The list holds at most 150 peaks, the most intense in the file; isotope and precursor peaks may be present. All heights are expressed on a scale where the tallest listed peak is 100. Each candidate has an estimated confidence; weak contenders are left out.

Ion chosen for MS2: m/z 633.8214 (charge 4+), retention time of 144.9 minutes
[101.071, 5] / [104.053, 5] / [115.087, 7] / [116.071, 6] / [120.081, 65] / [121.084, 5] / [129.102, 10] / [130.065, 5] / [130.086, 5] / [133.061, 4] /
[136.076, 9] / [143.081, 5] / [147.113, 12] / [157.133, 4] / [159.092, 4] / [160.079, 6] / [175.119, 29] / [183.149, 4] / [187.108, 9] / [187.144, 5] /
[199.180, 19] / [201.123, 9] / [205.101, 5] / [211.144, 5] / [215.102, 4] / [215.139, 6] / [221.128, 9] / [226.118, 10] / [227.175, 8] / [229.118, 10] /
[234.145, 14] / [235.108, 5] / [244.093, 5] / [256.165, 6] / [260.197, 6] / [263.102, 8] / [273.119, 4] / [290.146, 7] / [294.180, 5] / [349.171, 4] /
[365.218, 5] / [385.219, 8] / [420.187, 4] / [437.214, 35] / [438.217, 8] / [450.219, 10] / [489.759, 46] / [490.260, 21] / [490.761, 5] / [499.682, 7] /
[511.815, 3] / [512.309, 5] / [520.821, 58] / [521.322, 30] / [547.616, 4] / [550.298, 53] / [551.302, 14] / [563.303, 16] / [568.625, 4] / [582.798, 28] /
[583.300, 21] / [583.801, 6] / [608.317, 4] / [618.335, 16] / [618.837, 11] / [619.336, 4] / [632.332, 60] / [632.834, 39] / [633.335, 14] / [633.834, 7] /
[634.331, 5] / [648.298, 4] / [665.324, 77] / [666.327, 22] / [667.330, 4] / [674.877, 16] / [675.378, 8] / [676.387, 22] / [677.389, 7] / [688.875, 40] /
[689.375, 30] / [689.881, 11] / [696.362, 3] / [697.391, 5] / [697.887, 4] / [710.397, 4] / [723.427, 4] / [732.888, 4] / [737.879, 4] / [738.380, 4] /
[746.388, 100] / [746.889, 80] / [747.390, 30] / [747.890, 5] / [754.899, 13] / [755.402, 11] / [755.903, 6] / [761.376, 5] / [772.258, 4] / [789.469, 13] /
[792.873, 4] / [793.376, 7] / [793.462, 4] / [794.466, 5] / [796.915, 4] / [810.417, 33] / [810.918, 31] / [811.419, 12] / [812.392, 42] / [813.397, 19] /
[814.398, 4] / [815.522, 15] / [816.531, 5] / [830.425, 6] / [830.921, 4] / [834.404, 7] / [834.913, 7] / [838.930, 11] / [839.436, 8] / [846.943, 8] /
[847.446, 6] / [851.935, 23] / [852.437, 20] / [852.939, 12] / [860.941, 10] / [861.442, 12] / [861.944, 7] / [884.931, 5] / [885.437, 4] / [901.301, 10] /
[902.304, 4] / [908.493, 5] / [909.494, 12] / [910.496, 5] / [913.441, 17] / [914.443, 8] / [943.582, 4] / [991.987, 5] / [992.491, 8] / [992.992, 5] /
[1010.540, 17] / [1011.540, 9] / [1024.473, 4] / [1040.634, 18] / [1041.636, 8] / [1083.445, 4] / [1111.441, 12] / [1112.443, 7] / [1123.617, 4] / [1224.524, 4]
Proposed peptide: IDRPGARPDWVLDQTFDLFDR
Est. probability: 99%
Modified residues: none | Calculated mass: 2531.2557 Da | Explained intensity: 56% | Bonds covered: 13 of 20 | Precursor neutral mass: 2531.256 Da | Stretches of unproven order: I1-D2, P4-D9, V11-L12
Labelled peaks:
  175.12 y1
  290.15 y2
  437.21 y3
  550.30 y4
  665.32 y5
  812.39 y6
  913.44 y7
  229.12 b2
  385.22 b3
  489.76 b9++
  582.80 b10++
  688.88 b12++
  746.39 b13++
  810.42 b14++
  860.94 b15++
  991.99 b17++
  273.12 y2-NH3
  420.19 y3-NH3
  648.30 y5-NH3
  1024.47 y8-NH3
  737.88 b13-NH3++
  851.94 b15-H2O++
  201.12 a2
  226.12 int. PGA
  235.11 int. FD-CO
  244.09 int. DQ
  263.10 int. FD
  101.07 imm. Q
  120.08 imm. F
  159.09 imm. W
  121.08 imm. F M+1
  438.22 y3 M+1
  490.26 b9++ M+1
  490.76 b9++ M+2
  551.30 y4 M+1
  583.30 b10++ M+1
  583.80 b10++ M+2
  666.33 y5 M+1
  667.33 y5 M+2
  689.38 b12++ M+1
  689.88 b12++ M+2
  738.38 b13-NH3++ M+1
  746.89 b13++ M+1
  747.39 b13++ M+2
  747.89 b13++ M+3
  810.92 b14++ M+1
  811.42 b14++ M+2
  813.40 y6 M+1
  814.40 y6 M+2
  852.44 b15-H2O++ M+1
  852.94 b15-H2O++ M+2
  861.44 b15++ M+1
  861.94 b15++ M+2
  914.44 y7 M+1
  992.49 b17++ M+1
  992.99 b17++ M+2

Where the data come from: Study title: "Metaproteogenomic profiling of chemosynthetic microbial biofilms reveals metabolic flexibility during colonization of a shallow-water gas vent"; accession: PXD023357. Conditions of this sample: organism: microbial mat metagenome (Epsilon- and Gammaproteobacteria); material: filamentous microbial biofilm; setting: shallow-water marine gas vent, about 3 m depth; extract: total protein, Laemmli buffer and urea, in-gel trypsin digest; method: label-free nanoLC-MS/MS, C18, Q Exactive HF, data-dependent acquisition. The digestion used trypsin.